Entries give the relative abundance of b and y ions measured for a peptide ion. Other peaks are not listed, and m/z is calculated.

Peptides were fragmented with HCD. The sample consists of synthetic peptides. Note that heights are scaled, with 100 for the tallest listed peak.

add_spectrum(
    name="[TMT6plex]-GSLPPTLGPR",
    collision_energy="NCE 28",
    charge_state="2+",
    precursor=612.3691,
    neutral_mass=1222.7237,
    peak_list={175.1190: (25.0, "y1"), 272.1717: (5.0, "y2"), 287.1917: (15.0, "b1"), 329.1932: (10.0, "y3"), 369.2189: (4.0, "y7²⁺"), 374.2237: (37.0, "b2"), 442.2773: (6.0, "y4"), 487.3078: (100.0, "b3"), 584.3605: (13.0, "b4"), 640.3777: (7.0, "y6"), 737.4304: (73.0, "y7"), 782.4610: (20.0, "b6"), 850.5145: (11.0, "y8"), 895.5450: (23.0, "b7"), 937.5466: (8.0, "y9"), 952.5665: (17.0, "b8")}
)

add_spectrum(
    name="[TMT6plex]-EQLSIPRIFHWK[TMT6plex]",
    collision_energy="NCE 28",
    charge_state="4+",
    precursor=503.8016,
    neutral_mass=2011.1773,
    peak_list={281.6812: (25.0, "y2²⁺"), 376.2757: (75.0, "y1"), 484.2838: (50.0, "b10³⁺"), 487.2714: (25.0, "b2"), 546.3102: (25.0, "b11³⁺"), 562.3550: (87.5, "y2"), 606.8638: (100.0, "y7²⁺"), 657.3926: (87.5, "b9²⁺"), 687.3875: (25.0, "b4"), 706.9218: (12.5, "y9²⁺"), 725.9221: (75.0, "b10²⁺")}
)

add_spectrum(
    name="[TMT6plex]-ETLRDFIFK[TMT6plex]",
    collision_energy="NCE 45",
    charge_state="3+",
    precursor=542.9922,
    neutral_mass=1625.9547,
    peak_list={359.2128: (31.0, "b1"), 365.2265: (18.0, "b4²⁺"), 376.2757: (54.0, "y1"), 422.7399: (51.0, "b5²⁺"), 460.2605: (55.0, "b2"), 496.2741: (10.0, "b6²⁺"), 523.3442: (100.0, "y2"), 527.8160: (1.0, "y6²⁺"), 552.8162: (4.0, "b7²⁺"), 573.3445: (30.0, "b3"), 584.3580: (2.0, "y7²⁺"), 634.8818: (8.0, "y8²⁺"), 636.4282: (22.0, "y3"), 729.4457: (3.0, "b4"), 783.4966: (14.0, "y4"), 844.4726: (6.0, "b5"), 898.5236: (12.0, "y5"), 991.5410: (4.0, "b6"), 1104.6251: (2.0, "b7"), 1251.6935: (3.0, "b8")}
)

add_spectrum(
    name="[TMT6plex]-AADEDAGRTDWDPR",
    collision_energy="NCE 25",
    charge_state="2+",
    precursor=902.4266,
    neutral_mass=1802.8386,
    peak_list={175.1190: (2.0, "y1"), 272.1717: (100.0, "y2"), 487.2714: (2.0, "b3"), 573.2780: (4.0, "y4"), 659.2946: (1.0, "y11²⁺"), 731.3409: (4.0, "b5"), 766.8444: (1.0, "b12²⁺"), 1073.5123: (3.0, "y9"), 1231.5752: (8.0, "b10"), 1317.5818: (2.0, "y11"), 1532.6815: (58.0, "b12")}
)

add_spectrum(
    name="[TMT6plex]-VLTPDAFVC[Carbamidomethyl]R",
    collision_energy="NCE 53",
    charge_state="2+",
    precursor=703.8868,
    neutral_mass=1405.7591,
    peak_list={175.1190: (57.0, "y1"), 329.2386: (100.0, "b1"), 335.1496: (17.0, "y2"), 434.2180: (6.0, "y3"), 442.3227: (46.0, "b2"), 543.3704: (30.0, "b3"), 581.2864: (3.0, "y4"), 652.3235: (21.0, "y5"), 755.4501: (27.0, "b5"), 826.4872: (4.0, "b6"), 864.4033: (2.0, "y7")}
)

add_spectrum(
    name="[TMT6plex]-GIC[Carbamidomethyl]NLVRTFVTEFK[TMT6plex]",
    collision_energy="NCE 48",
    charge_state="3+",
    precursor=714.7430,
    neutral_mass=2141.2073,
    peak_list={287.1917: (60.0, "b1"), 376.2757: (61.0, "y1"), 400.2757: (50.0, "b2"), 521.8051: (9.0, "b7²⁺"), 523.3442: (51.0, "y2"), 560.3064: (34.0, "b3"), 645.8632: (5.0, "b9²⁺"), 652.3867: (19.0, "y3"), 674.3493: (100.0, "b4"), 695.3973: (5.0, "b10²⁺"), 753.4344: (29.0, "y4"), 787.4333: (48.0, "b5"), 810.4425: (5.0, "b12²⁺"), 852.5028: (9.0, "y5"), 886.5018: (20.0, "b6"), 999.5712: (7.0, "y6"), 1100.6189: (5.0, "y7")}
)

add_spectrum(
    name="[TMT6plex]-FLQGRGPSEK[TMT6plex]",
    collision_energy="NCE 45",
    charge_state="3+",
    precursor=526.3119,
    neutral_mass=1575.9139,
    peak_list={345.2052: (10.0, "y4²⁺"), 373.7159: (2.0, "y5²⁺"), 376.2757: (86.0, "y1"), 377.2386: (100.0, "b1"), 416.2556: (22.0, "b5²⁺"), 444.7663: (3.0, "b6²⁺"), 451.7665: (5.0, "y6²⁺"), 480.2772: (5.0, "y7²⁺"), 490.3227: (73.0, "b2"), 505.3183: (39.0, "y2"), 536.8087: (4.0, "b8²⁺"), 544.3065: (7.0, "y8²⁺"), 592.3503: (62.0, "y3"), 600.8485: (14.0, "y9²⁺"), 601.3300: (16.0, "b9²⁺"), 618.3813: (42.0, "b3"), 675.4027: (32.0, "b4"), 689.4031: (34.0, "y4"), 746.4246: (55.0, "y5"), 959.5472: (3.0, "y7"), 985.5781: (3.0, "b7"), 1087.6057: (4.0, "y8"), 1201.6527: (3.0, "b9")}
)

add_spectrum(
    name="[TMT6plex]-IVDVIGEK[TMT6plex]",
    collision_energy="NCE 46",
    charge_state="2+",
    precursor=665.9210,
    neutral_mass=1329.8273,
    peak_list={343.2543: (41.0, "b1"), 376.2757: (23.0, "y1"), 442.3227: (14.0, "b2"), 505.3183: (6.0, "y2"), 557.3496: (100.0, "b3"), 562.3398: (28.0, "y3"), 656.4180: (19.0, "b4"), 675.4238: (11.0, "y4"), 769.5021: (5.0, "b5"), 774.4922: (8.0, "y5"), 826.5236: (2.0, "b6"), 889.5192: (3.0, "y6"), 988.5876: (3.0, "y7")}
)

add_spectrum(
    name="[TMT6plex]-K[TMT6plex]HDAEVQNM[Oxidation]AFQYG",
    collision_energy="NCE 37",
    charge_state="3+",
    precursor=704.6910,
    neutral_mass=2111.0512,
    peak_list={239.1026: (19.0, "y2"), 294.2177: (1.0, "b1²⁺"), 362.7471: (4.0, "b2²⁺"), 367.1612: (2.0, "y3"), 420.2606: (48.0, "b3²⁺"), 455.7792: (11.0, "b4²⁺"), 520.3005: (80.0, "b5²⁺"), 569.8347: (53.0, "b6²⁺"), 587.4281: (8.0, "b1"), 633.8640: (77.0, "b7²⁺"), 690.8854: (100.0, "b8²⁺"), 764.4031: (22.0, "b9²⁺"), 799.9217: (9.0, "b10²⁺"), 839.5140: (9.0, "b3"), 873.4559: (1.0, "b11²⁺"), 910.5511: (2.0, "b4"), 1039.5936: (9.0, "b5"), 1138.6621: (5.0, "b6"), 1266.7207: (3.0, "b7")}
)